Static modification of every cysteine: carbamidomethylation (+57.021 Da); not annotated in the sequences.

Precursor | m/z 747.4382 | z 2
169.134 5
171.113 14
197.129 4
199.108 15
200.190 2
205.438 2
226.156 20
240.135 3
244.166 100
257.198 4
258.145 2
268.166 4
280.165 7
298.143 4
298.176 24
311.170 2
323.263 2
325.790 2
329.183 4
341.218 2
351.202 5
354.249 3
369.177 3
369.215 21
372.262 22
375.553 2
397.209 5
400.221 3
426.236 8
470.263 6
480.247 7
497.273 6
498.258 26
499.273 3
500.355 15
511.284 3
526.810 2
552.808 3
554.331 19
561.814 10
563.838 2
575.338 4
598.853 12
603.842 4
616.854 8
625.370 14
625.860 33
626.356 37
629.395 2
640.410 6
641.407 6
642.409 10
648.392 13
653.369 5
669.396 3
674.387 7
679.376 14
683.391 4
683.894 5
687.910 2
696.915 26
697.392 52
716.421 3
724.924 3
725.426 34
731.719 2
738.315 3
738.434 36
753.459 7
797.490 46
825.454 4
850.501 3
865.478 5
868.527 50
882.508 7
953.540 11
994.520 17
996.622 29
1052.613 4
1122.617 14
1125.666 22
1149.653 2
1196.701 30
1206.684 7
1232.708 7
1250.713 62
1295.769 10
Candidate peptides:
1. TPVAEKAPAEKKPK, 99%
Chemical formula: C67H116N18O20; Error: +0.3 ppm; Intensity explained: 84%; Cleavages seen: 12 of 13; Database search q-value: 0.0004
Peak assignments:
m/z 169.134: PV-CO internal
m/z 171.113: a2
m/z 197.129: PV internal
m/z 199.108: b2
m/z 226.156: y2-H2O
m/z 240.135: APA internal
m/z 244.166: y2
m/z 257.198: KK internal
m/z 258.145: EK internal
m/z 268.166: PVA internal
m/z 280.165: b3-H2O
m/z 298.176: b3
m/z 311.170: AEK-H2O internal
m/z 329.183: AEK internal
m/z 341.218: a4
m/z 351.202: b4-H2O
m/z 354.249: y3-H2O
m/z 369.177: APAE internal
m/z 369.215: b4
m/z 372.262: y3
m/z 397.209: PVAE internal
m/z 400.221: AEKA internal
m/z 426.236: EKAP internal
m/z 470.263: a5
m/z 480.247: b5-H2O
m/z 498.258: b5
m/z 500.355: y4
m/z 552.808: b11-H2O²⁺
m/z 554.331: y10-H2O²⁺
m/z 561.814: b11²⁺
m/z 598.853: y11²⁺
m/z 616.854: b12-H2O²⁺
m/z 625.860: b12²⁺
m/z 626.356: b6
m/z 629.395: y5
m/z 648.392: y12²⁺
m/z 669.396: a7
m/z 674.387: b13²⁺
m/z 679.376: b7-H2O
m/z 687.910: y13-H2O²⁺
m/z 696.915: y13²⁺
m/z 697.392: b7
m/z 738.434: prec-H2O²⁺
m/z 797.490: y7
m/z 865.478: b9
m/z 868.527: y8
m/z 994.520: b10
m/z 996.622: y9
m/z 1122.617: b11
m/z 1125.666: y10
m/z 1196.701: y11
m/z 1232.708: b12-H2O
m/z 1250.713: b12
m/z 1295.769: y12

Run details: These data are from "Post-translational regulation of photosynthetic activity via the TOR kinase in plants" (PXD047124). organism=Nicotiana benthamiana. Sample conditions: material: leaf; treatment: AZD-8055 (TOR inhibitor); dose: 10 µM. Enzymatic digestion was performed using trypsin. Acquisition: HCD on Q Exactive.